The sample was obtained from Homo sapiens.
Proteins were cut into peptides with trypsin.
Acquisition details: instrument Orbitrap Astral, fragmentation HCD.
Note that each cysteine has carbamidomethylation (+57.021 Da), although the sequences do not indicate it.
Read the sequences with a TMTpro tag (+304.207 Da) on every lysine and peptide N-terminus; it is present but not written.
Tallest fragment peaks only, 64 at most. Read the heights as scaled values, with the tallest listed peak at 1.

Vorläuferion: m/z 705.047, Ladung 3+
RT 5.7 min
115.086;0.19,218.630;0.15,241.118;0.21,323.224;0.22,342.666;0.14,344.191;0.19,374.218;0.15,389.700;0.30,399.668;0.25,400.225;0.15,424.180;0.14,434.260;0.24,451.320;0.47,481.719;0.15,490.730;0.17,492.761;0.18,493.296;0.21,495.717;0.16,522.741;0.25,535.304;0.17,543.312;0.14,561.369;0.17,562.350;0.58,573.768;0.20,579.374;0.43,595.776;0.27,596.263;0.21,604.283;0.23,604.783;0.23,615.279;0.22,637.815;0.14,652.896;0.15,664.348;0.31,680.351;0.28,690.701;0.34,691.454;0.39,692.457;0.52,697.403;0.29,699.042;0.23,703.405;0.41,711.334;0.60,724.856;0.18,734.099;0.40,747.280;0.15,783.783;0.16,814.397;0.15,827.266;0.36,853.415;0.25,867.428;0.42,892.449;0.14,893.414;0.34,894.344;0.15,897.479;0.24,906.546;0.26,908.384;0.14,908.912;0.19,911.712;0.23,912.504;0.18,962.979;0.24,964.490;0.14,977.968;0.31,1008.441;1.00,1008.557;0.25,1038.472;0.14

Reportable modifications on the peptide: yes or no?
No, nothing to report.

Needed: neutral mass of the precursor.
Mass (neutral) 2112.119 Da, computed as (m/z − 1.00728) × 3.

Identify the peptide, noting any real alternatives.
#1 ETENDDVTNVIQK	firm

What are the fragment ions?
434.260 -> b1, 451.320 -> y1, 535.304 -> b2, 561.369 -> y2-H2O, 562.350 -> y2-NH3, 579.374 -> y2, 664.348 -> b3, 692.457 -> y3, 699.042 -> precursor-H2O+++, 893.414 -> b5, 1008.441 -> b6

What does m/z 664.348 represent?
The signal at m/z 664.348 corresponds to b3, namely the first 3 residues (ETE), charge 1+.

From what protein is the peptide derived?
Importin-8 (IPO8, O15397), residues 553 to 565.

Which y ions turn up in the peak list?
y1, y2 and y3.

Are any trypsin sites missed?
No missed sites.